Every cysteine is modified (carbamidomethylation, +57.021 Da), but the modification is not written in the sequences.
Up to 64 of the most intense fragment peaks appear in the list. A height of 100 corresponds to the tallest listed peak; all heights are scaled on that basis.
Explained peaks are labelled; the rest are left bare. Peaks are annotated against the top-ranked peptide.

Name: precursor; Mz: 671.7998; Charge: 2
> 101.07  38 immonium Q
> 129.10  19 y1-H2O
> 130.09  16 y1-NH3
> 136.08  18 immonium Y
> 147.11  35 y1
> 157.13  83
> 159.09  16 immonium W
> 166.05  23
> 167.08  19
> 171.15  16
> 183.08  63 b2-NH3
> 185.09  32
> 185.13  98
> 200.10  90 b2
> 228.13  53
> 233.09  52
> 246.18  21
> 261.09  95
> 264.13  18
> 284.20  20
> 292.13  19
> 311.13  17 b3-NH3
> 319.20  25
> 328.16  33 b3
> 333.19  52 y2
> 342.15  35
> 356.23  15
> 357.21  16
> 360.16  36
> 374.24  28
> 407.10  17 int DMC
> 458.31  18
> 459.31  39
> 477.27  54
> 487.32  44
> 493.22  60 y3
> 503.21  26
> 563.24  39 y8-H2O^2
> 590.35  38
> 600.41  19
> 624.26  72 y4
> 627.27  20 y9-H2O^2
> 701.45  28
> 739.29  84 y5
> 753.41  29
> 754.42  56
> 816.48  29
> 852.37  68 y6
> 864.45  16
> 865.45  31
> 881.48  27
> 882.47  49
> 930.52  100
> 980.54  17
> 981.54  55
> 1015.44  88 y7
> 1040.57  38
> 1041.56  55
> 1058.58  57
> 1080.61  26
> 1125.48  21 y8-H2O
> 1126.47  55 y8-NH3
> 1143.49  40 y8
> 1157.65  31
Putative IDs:
#1 AQQYLDMCWK	secure, 99%
Modifications: only the fixed ones
Formula: C59H87N15O17S2
Calculated mass: 1341.5846 Da
Precursor error: +0.3 ppm
Backbone bonds with an ion: 8 of 9
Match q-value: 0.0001
Order not fixed by the main ion series: A1-Q2
Apparently also in the isolation window: EMVVQYISATAK [z=2] - b2 261.09, y3 319.20, b3 360.16, y5 477.27, y6 590.35, y7 753.41, y8 881.48, y9 980.54

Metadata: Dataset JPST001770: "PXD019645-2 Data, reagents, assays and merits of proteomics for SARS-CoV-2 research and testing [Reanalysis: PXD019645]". For digestion, trypsin was used. Acquisition instrument: Orbitrap Fusion Lumos.